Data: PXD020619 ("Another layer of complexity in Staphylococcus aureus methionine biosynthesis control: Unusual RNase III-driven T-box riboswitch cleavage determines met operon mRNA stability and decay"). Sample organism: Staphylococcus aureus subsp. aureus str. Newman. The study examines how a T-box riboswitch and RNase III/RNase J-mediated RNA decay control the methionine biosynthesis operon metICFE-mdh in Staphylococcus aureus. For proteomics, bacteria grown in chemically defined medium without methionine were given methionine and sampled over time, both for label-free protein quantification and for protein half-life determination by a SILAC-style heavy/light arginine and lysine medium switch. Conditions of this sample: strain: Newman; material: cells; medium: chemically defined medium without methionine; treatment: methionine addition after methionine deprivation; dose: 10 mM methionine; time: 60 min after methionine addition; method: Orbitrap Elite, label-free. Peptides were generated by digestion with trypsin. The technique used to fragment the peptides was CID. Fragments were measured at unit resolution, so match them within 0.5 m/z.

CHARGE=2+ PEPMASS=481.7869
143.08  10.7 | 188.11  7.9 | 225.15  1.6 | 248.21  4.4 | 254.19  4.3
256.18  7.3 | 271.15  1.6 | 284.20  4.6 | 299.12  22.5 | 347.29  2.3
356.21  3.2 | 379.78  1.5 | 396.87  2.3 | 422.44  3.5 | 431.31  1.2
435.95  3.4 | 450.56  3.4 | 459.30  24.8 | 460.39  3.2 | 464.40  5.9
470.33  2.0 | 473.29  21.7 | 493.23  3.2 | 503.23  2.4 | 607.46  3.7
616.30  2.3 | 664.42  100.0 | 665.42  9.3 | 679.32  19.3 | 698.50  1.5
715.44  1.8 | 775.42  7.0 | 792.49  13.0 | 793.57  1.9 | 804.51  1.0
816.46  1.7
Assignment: [+57.0215]-LQGFLVTK 0.85
Modified residues: carbamidomethylation on the N-terminus
Error: -0.4 ppm
Matched intensity: 61%
Backbone bonds with an ion: 7 of 7
Residues the ladder does not order: none
Interpreted peaks:
mz,ion
143.08,a1
248.21,y2
299.12,b2
347.29,y3
356.21,b3
396.87,y7++
503.23,b4
607.46,y5
616.30,b5
664.42,y6
665.42,y6 iso1
715.44,b6
775.42,y7-NH3
792.49,y7
793.57,y7 iso1
816.46,b7